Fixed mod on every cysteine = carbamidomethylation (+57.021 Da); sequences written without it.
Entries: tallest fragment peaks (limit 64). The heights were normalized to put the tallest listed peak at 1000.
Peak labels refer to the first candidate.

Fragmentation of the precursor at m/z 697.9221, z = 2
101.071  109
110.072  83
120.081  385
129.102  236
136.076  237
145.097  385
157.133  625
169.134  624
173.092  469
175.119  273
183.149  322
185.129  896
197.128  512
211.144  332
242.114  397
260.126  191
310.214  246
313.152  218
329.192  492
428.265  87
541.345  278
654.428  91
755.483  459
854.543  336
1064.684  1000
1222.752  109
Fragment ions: {"175.119": "y1 +R", "329.192": "y3 +PG", "428.265": "y4 +V", "541.345": "y5 +I", "654.428": "y6 +L", "755.483": "y7 +T", "854.543": "y8 +V", "1064.684": "y10 +PI", "1222.752": "y12 +SA", "173.092": "b2 +TA", "260.126": "b3 +S", "242.114": "b3-H2O", "313.152": "b4-H2O", "145.097": "a2", "169.134": "internal VP-CO", "183.149": "internal PI-CO", "197.128": "internal VP", "211.144": "internal PI", "310.214": "internal PIV"}
Call: TASAPIVTLIVPGR (confident, 99%)
Calculated mass: 1393.8293 Da | Mass error: +0.2 ppm | Intensity explained: 73% | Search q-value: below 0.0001

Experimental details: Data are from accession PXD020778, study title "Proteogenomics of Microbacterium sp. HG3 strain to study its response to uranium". The material is from Microbacterium sp. The sample: strain: HG3. Enzyme used for proteolysis: trypsin. The measurements were made on Q Exactive HF.